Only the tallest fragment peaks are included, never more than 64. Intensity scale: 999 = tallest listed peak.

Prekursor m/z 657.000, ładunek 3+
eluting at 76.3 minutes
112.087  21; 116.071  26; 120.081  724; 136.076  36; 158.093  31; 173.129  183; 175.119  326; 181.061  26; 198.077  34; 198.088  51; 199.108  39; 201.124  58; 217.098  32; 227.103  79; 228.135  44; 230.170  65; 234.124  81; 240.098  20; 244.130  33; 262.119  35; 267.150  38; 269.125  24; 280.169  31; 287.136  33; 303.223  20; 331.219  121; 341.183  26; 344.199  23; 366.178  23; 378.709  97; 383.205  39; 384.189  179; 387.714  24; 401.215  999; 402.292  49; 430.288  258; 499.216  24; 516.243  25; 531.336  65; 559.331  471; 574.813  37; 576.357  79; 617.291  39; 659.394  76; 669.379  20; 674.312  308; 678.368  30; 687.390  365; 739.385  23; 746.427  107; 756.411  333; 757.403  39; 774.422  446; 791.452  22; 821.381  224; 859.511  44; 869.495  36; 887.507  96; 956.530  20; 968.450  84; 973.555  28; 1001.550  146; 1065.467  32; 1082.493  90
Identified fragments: 175.119: y1 +R | 401.215: y3 +PE | 516.243: y4 +D | 617.291: y5 +T | 674.312: y6 +G | 821.381: y7 +F | 968.450: y8 +F | 1082.493: y9 +N | 331.219: b1 +[TMT6plex]-T | 430.288: b2 +V | 559.331: b3 +E | 687.390: b4 +Q | 774.422: b5 +S | 887.507: b6 +L | 1001.550: b7 +N | 158.093: y1-NH3 | 287.136: y2-NH3 | 383.205: y3-H2O | 384.189: y3-NH3 | 499.216: y4-NH3 | 1065.467: y9-NH3 | 669.379: b4-H2O | 756.411: b5-H2O | 869.495: b6-H2O | 303.223: a1 | 402.292: a2 | 531.336: a3 | 659.394: a4 | 746.427: a5 | 859.511: a6 | 973.555: a7 | 173.129: internal-SL-CO | 199.108: internal-PE-CO | 201.124: internal-SL | 227.103: internal-PE | 228.135: internal-LN | 234.124: internal-NF-CO | 262.119: internal-NF | 112.087: imm. R-NH3 | 120.081: imm. F | 230.170: intact tag
ID: [TMT6plex]-TVEQSLNFFGTDPER (0.99)
Modified residues: a TMT 6/10/11-plex tag on the N-terminus | Share of listed intensity explained: 89% | Protein's organism: Drosophila melanogaster | Precursor neutral mass: 1967.978 Da | Stretches of unproven order: P13-E14

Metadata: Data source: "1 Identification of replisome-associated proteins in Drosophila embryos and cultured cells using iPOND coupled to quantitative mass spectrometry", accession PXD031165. Species sampled: Drosophila melanogaster. iPOND (isolation of proteins on nascent DNA) coupled to TMT quantitative proteomics was used to identify replication fork-associated proteins in post-MZT Drosophila embryos and cultured S2 cells. EdU pulse-labelled samples were compared with thymidine chase controls across biological replicates multiplexed in one TMT experiment per system. Protein digestion was performed with trypsin. MS/MS fragmentation: HCD.